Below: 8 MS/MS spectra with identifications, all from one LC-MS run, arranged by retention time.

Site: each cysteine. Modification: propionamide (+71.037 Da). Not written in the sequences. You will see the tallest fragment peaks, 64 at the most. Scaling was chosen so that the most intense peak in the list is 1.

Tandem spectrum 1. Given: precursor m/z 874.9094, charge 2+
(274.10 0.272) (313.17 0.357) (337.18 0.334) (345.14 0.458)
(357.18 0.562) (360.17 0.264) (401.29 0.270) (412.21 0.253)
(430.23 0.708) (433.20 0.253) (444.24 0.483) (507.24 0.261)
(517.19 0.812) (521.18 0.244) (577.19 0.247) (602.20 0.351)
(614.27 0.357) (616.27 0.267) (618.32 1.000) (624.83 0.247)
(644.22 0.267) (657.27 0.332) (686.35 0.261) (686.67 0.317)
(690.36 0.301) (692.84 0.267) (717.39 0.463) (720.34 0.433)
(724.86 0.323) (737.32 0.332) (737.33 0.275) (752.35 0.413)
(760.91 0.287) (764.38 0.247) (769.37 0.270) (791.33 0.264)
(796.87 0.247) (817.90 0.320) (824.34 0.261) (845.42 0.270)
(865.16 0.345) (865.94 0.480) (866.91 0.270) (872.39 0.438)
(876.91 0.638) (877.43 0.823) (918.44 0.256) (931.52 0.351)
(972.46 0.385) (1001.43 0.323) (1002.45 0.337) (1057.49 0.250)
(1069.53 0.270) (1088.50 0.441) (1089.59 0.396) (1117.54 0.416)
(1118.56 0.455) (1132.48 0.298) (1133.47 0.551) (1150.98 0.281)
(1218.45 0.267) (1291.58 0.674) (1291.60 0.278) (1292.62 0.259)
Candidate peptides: {"AADSICDGDLVDSQIR": "90%"}
Cleavages seen: 5 of 15; Protein's organism: Homo sapiens; Observed mass: 1747.804 Da
Assignments: {"345.14": "b4", "614.27": "b6-H2O", "618.32": "y5", "717.39": "y6", "1117.54": "y10", "1291.60": "y11"}

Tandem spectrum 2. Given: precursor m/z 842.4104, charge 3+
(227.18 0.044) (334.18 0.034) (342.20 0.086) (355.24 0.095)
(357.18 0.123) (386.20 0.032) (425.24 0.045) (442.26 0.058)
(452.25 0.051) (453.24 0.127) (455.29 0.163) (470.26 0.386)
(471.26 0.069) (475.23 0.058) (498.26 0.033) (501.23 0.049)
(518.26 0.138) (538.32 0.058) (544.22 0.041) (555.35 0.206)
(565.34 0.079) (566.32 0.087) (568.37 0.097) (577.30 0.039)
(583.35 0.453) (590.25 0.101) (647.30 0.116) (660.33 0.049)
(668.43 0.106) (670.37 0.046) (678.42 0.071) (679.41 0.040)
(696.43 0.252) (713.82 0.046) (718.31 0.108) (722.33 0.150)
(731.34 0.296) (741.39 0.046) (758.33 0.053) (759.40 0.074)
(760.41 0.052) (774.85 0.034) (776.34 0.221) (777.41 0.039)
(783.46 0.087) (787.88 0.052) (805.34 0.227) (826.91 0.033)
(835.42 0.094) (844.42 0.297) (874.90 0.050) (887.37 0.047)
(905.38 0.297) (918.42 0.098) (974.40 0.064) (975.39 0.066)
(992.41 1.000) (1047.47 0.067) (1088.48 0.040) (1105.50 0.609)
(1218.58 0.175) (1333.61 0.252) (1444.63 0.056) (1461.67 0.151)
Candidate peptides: {"GLYATATVISSPSTEELSQDQGDR": "90%"}
Cleavages seen: 10 of 23; Protein's organism: Homo sapiens; Observed mass: 2524.209 Da
Assignments: {"334.18": "b3", "475.23": "y4", "577.30": "b6", "590.25": "y5", "660.33": "b7-H2O", "718.31": "y6", "759.40": "b8-H2O", "774.85": "y14++", "777.41": "b8", "805.34": "y7", "874.90": "y16++", "918.42": "y8", "1047.47": "y9", "1444.63": "y13-NH3"}

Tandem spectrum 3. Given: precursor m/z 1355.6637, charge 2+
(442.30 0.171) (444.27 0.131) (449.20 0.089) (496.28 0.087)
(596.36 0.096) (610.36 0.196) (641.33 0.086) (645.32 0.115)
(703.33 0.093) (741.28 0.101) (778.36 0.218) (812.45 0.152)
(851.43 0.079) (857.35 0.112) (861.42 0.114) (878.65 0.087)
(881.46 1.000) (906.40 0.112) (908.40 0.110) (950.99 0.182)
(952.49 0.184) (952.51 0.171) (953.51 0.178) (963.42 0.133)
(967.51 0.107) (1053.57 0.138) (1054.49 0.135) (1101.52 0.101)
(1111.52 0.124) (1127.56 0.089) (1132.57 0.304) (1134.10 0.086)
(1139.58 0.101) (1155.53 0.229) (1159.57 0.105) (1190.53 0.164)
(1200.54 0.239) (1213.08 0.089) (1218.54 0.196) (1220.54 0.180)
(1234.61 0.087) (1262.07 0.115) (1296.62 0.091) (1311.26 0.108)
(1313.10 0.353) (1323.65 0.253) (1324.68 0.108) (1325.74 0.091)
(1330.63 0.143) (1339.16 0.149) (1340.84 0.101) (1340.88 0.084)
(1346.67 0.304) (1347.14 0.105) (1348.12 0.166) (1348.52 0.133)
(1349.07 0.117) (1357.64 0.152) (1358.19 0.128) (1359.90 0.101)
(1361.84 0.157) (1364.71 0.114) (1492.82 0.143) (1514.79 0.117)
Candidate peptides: {"EIGM[Oxidation]PFSQGPGTPATTAVAPCPAGLPR": "90%"}
Cleavages seen: 9 of 26; Protein's organism: Homo sapiens; Observed mass: 2709.313 Da
Assignments: {"496.28": "y5-NH3", "610.36": "y6", "881.46": "y8", "906.40": "b8", "952.51": "y9", "963.42": "b9", "1132.57": "y23++", "1200.54": "b12-H2O", "1218.54": "b12", "1234.61": "y25++", "1324.68": "y13", "1346.67": "precursor-H2O++", "1347.14": "precursor-NH3++"}

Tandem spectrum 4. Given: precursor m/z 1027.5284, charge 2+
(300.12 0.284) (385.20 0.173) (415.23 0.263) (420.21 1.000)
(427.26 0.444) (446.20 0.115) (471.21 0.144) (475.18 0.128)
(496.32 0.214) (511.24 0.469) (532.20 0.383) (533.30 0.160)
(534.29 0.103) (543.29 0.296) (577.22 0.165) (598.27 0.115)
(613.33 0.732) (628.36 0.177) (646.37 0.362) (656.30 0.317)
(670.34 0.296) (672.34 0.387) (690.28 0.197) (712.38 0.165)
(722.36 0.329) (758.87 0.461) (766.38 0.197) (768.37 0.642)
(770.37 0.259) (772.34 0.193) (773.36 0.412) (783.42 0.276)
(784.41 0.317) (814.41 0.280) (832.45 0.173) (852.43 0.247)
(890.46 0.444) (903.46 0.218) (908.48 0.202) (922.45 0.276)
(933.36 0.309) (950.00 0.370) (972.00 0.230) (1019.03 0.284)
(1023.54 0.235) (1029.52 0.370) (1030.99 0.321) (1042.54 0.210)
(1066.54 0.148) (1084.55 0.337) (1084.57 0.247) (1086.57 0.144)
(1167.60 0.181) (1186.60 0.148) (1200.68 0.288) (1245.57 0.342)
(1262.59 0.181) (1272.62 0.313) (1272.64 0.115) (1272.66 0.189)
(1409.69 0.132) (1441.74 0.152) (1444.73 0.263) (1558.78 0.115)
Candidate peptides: {"ILAEADGLSTNHWLIGTDK": "90%"}
Cleavages seen: 8 of 18; Protein's organism: Homo sapiens; Observed mass: 2053.042 Da
Assignments: {"420.21": "y4", "427.26": "b4", "533.30": "y5", "628.36": "y6-H2O", "646.37": "y6", "670.34": "b7", "712.38": "y13-H2O++", "770.37": "y14-NH3++", "783.42": "b8", "814.41": "y15++", "832.45": "y7", "852.43": "b9-H2O", "1019.03": "precursor-NH3++", "1066.54": "y9-NH3", "1167.60": "y10-NH3", "1441.74": "y13"}

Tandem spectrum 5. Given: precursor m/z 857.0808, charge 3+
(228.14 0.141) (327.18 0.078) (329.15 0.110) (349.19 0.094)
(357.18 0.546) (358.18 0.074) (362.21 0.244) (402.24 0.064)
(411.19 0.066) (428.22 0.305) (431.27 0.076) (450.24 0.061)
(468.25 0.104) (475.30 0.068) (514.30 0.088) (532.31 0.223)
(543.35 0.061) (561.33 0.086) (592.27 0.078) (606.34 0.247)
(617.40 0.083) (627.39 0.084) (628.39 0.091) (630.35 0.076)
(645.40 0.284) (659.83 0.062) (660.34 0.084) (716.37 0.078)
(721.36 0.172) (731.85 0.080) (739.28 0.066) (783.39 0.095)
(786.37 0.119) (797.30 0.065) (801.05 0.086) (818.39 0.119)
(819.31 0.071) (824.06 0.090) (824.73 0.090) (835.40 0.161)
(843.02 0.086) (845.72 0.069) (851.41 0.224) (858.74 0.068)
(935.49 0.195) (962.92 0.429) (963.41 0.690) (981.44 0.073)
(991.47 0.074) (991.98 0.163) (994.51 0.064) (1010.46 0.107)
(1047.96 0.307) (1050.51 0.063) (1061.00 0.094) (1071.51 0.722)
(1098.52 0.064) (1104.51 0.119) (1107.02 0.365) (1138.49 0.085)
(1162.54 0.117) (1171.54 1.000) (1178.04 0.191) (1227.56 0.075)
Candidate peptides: {"VQEAPIDEHWIIECNDGVFQR": "90%"}
Cleavages seen: 10 of 20; Protein's organism: Homo sapiens; Observed mass: 2568.221 Da
Assignments: {"228.14": "b2", "329.15": "QEA internal", "357.18": "b3", "411.19": "b4-NH3", "428.22": "b4", "450.24": "y3", "592.27": "PIDEH internal", "606.34": "y5", "659.83": "b11++", "660.34": "b11++ isotope", "716.37": "b12++", "721.36": "y6", "818.39": "y7-NH3", "824.06": "y20+++", "835.40": "y7", "851.41": "precursor-NH3+++", "1071.51": "y17++", "1098.52": "y18-NH3++", "1107.02": "y18++", "1138.49": "y9", "1162.54": "y19-H2O++", "1171.54": "y19++"}

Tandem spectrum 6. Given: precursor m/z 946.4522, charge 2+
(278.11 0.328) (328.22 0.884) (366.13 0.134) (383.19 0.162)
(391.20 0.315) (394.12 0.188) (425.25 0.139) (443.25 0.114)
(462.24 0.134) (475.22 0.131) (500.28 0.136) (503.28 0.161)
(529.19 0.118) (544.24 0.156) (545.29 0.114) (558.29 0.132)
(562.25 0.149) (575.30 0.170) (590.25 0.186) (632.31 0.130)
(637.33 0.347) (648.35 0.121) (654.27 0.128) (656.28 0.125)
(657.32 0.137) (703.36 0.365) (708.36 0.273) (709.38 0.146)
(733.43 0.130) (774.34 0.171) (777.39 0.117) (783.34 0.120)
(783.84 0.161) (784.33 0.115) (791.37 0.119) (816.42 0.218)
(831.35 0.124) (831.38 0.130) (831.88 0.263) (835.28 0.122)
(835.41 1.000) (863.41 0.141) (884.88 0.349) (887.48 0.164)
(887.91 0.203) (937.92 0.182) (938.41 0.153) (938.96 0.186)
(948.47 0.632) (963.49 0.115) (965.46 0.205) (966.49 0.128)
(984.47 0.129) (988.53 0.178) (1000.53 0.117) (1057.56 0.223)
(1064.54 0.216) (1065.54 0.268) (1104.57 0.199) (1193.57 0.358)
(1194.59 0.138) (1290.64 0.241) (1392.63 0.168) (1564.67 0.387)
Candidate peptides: {"YNLAIEEHCTFGDPIV": "99%"}
Cleavages seen: 8 of 15; Protein's organism: Homo sapiens; Observed mass: 1890.890 Da
Assignments: {"278.11": "b2", "328.22": "y3", "391.20": "b3", "443.25": "y4", "462.24": "b4", "500.28": "y5", "558.29": "b5-NH3", "774.34": "b13-NH3++", "831.38": "b14++", "887.91": "b15++", "937.92": "precursor-NH3++", "1392.63": "b11", "1564.67": "b13"}

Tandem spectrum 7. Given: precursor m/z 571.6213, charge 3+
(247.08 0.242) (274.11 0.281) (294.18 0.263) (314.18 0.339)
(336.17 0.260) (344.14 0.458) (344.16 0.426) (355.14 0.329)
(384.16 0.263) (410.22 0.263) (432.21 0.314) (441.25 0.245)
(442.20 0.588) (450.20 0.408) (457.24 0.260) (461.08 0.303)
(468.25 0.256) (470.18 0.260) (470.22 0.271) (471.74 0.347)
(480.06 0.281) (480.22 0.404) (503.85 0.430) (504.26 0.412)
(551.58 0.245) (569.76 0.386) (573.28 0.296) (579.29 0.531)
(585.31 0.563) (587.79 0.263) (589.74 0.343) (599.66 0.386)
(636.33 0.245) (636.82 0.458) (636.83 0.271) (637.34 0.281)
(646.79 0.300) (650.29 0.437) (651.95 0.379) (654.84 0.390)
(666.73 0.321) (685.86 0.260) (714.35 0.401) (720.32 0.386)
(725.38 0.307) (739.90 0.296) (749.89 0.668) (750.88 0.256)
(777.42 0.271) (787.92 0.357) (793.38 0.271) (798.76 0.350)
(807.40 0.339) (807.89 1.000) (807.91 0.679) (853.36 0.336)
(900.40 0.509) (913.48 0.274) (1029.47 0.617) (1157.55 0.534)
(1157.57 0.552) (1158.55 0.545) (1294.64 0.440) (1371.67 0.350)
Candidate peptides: {"VDEVIKEWEGSFFK": "99%"}
Cleavages seen: 7 of 13; Protein's organism: Homo sapiens; Observed mass: 1711.842 Da
Assignments: {"441.25": "y3", "442.20": "y7-NH3++", "579.29": "y9++", "585.31": "y5", "636.82": "b11++", "714.35": "y6", "749.89": "y12++", "807.40": "y13++", "1029.47": "y8", "1157.57": "y9"}

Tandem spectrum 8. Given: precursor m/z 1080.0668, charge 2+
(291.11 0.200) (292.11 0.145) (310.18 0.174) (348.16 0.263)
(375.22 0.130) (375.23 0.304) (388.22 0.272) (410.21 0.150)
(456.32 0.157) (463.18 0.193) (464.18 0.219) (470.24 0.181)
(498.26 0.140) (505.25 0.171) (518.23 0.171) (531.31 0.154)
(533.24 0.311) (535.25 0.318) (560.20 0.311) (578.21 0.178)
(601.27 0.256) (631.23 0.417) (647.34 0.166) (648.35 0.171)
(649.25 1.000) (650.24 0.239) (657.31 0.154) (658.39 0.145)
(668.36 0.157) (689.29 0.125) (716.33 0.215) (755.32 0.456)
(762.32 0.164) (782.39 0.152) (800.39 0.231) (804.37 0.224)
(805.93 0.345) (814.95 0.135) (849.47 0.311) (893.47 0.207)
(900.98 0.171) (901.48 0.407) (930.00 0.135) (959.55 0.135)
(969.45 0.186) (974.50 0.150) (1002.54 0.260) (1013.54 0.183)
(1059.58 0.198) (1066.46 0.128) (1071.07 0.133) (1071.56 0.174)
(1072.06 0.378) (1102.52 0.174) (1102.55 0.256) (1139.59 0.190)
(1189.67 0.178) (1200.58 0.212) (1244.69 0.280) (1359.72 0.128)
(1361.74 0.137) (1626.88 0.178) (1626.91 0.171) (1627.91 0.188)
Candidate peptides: {"TLSGCPAVDSVVSLLDGVVEK": "90%"}
Cleavages seen: 7 of 20; Protein's organism: Homo sapiens; Observed mass: 2158.119 Da
Assignments: {"375.22": "y3", "531.31": "y5", "533.24": "b5", "782.39": "b8-H2O", "800.39": "b8", "900.98": "y17++", "959.55": "y9", "1071.07": "precursor-H2O++", "1071.56": "precursor-NH3++", "1072.06": "precursor-NH3++ isotope", "1200.58": "b12", "1244.69": "y12", "1359.72": "y13", "1626.88": "y16"}

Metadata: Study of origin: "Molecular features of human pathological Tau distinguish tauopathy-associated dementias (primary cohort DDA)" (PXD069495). Organism of origin: Homo sapiens. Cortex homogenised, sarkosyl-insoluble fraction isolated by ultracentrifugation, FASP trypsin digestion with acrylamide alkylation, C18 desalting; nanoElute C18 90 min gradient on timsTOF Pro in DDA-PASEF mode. Experimental condition: material: cerebral cortex; clinical group: chronic traumatic encephalopathy; extract: sarkosyl-insoluble fraction. Digestion was done with trypsin. Instrument | timsTOF Pro.